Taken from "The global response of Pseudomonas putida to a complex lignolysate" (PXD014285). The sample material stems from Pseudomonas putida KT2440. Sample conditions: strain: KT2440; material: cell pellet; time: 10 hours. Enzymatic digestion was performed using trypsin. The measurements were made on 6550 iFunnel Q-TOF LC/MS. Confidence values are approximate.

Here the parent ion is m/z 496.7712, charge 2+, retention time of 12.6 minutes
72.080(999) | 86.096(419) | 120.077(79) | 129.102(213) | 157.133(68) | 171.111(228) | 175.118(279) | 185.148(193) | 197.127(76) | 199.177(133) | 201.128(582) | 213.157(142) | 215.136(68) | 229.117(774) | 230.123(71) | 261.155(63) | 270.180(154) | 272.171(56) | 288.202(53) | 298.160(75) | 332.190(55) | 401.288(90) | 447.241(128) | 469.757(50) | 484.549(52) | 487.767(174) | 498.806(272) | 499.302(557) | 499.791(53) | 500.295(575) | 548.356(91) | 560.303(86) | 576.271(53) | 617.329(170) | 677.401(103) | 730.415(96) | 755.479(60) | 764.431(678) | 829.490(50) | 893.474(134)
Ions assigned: 175.118 y1 +R | 288.202 y2 +L | 401.288 y3 +L | 548.356 y4 +F | 677.401 y5 +E | 764.431 y6 +S | 893.474 y7 +E | 447.241 y7^2 | 229.117 b2 +VE | 487.767 p-H2O^2 | 72.080 imm. V | 86.096 imm. L/I | 230.123 b2+i
Possible peptides:
1) VESEFLLR: confident
Chemical formula: C45H73N11O14 | Calculated mass: 991.5338 Da | Backbone bonds with an ion: 7 of 7 | Source protein: Sarcosine oxidase (PP_3775, Q88GE9) | Neutral mass: 991.528 Da